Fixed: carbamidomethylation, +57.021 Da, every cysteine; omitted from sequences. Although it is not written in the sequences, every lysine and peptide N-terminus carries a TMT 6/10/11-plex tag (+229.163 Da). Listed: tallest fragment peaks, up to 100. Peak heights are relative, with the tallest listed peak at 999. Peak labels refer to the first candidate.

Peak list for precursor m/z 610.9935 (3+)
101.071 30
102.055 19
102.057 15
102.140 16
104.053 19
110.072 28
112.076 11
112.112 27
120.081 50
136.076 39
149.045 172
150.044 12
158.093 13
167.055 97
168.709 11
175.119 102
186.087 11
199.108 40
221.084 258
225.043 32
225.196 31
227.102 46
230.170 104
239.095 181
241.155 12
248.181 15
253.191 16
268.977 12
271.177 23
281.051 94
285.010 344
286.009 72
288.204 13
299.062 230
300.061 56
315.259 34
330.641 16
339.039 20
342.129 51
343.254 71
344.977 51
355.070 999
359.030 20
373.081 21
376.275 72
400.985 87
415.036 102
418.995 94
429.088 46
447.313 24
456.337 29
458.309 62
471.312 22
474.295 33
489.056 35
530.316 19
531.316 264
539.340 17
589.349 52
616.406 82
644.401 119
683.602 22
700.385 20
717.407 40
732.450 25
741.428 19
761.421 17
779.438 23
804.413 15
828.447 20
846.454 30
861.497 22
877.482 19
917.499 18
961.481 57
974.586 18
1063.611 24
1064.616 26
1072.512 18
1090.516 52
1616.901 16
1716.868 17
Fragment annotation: 101.07 (imm(Q)) | 102.06 (imm(E)) | 104.05 (imm(M)) | 158.09 (y1-NH3) | 175.12 (y1) | 230.17 (intact tag) | 271.18 (y2-NH3) | 288.20 (y2) | 315.26 (a1) | 342.13 (int(PED)) | 343.25 (b1) | 458.31 (y4) | 474.30 (b2) | 531.32 (b3) | 589.35 (y5) | 616.41 (a4) | 644.40 (b4) | 700.39 (y6-NH3) | 717.41 (y6) | 828.45 (y7-H2O) | 846.45 (y7) | 961.48 (y8) | 1072.51 (y9-H2O) | 1090.52 (y9)
Likeliest peptide: IMGIPEDEQMGLLR
Probability: 0.99
Also possible: none
Molecular formula: C76[13C]4H136N19[15N]O24S2
Error: +0.2 ppm
Explained intensity: 26%
Backbone bonds with an ion: 12 of 13
Species: Rattus norvegicus

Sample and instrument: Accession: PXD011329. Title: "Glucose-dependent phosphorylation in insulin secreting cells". The sample analysed here came from Rattus norvegicus. The sample: strain: INS-1E; material: cell lysate; medium: Krebs-Ringer bicarbonate HEPES buffer; multiplexed conditions: high glucose 16.7 mM and low glucose 2.5 mM at 5, 30 and 60 min. Peptides were generated by digestion with trypsin. Spectra from LTQ Orbitrap Elite.